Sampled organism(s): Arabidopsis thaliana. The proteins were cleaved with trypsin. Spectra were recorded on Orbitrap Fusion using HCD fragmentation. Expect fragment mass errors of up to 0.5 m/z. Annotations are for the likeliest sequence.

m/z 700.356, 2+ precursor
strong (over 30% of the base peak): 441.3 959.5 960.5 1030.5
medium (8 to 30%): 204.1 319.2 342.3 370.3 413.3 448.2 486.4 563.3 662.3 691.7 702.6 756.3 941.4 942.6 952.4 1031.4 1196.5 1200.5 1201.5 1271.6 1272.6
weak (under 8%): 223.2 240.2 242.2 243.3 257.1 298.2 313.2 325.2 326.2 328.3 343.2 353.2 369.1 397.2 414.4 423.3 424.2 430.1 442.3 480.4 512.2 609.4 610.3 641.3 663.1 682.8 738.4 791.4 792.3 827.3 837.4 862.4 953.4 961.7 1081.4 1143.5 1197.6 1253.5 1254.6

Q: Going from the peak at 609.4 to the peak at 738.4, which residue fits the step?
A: Taking the difference yields 129.0, in agreement with glutamate (E), residue mass 129.0.

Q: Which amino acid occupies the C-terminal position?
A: Lysine, symbol K.

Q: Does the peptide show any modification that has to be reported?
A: Modifications to report: none.

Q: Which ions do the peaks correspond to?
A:
204.1: y2
240.2: b3-NH3
257.1: b3
319.2: y3
342.3: a4
353.2: b4-NH3
370.3: b4
413.3: a5
423.3: b5-H2O
430.1: y4-H2O
441.3: b5
442.3: b5+i
448.2: y4
563.3: y5 or y11-H2O(2+)
609.4: b7
662.3: y6
663.1: y6+i
738.4: b8
791.4: y7
792.3: y7+i
837.4: b9
862.4: y8
941.4: y9-H2O
942.6: y9-H2O+i
952.4: b10
953.4: b10+i
959.5: y9
960.5: y9+i
1030.5: y10
1031.4: y10+i
1143.5: y11
1196.5: b12
1197.6: b12+i
1200.5: y12
1201.5: y12+i
1271.6: y13
1272.6: y13+i

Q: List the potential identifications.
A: KAGLAPAEVDEDGK
Reliability: very strong
Alternative assignments: none

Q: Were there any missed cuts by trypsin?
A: 1 left uncut: after K1.

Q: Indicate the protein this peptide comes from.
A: Pre-mRNA-splicing factor SLU7-A (SMP1, Q9SHY8), residues 25 to 38 (shared; other genes: 3).